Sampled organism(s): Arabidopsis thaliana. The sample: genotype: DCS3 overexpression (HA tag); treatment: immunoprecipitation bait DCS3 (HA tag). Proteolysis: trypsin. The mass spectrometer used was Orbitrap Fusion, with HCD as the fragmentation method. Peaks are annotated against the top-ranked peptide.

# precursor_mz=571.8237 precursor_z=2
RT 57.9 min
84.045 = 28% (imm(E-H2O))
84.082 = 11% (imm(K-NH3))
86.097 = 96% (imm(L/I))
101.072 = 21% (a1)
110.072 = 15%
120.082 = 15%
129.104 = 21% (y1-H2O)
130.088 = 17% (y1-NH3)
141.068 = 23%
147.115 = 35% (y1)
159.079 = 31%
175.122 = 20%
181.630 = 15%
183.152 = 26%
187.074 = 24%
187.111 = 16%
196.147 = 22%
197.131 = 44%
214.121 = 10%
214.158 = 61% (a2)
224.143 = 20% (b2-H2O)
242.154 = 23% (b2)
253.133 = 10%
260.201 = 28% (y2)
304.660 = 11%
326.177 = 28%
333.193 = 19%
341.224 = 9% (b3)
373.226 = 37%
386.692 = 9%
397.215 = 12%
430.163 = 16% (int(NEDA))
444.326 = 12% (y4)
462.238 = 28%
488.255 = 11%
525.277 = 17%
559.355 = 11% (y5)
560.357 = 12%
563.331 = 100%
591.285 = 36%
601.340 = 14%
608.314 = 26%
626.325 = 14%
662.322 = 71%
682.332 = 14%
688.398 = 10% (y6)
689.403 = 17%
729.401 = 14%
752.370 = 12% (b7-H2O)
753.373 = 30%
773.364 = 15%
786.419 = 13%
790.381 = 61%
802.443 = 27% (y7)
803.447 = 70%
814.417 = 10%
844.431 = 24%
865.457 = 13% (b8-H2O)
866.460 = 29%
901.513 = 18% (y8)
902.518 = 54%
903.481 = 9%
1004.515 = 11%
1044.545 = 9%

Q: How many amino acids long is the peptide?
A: Length: 10 residues.

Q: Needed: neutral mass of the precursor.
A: Take the m/z, subtract 1.00728, multiply what remains by 2, and you get 1141.633 Da.

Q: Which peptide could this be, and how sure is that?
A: QLVNEDAIIK, probability 99%

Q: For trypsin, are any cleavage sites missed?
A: Zero.